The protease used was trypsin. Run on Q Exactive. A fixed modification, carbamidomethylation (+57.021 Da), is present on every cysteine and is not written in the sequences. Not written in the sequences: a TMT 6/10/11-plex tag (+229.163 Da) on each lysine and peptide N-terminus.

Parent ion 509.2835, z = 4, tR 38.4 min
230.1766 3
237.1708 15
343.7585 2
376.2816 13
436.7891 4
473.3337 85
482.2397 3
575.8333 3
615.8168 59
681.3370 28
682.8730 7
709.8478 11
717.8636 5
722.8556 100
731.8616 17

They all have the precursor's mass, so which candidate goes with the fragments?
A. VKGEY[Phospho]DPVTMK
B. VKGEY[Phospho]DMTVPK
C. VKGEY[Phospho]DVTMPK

Pick B, VKGEY[Phospho]DMTVPK. The counts of b and y ions that match are 4 for A, 8 for B and 6 for C.

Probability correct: 0.90
Peak annotations: y1+ 376.2816, y2+ 473.3337, y2++ 237.1708, b2++ 343.7585, b4++ 436.7891, b6++ 615.8168, b7++ 681.3370, b8++ 731.8616, b8-H2O++ 722.8556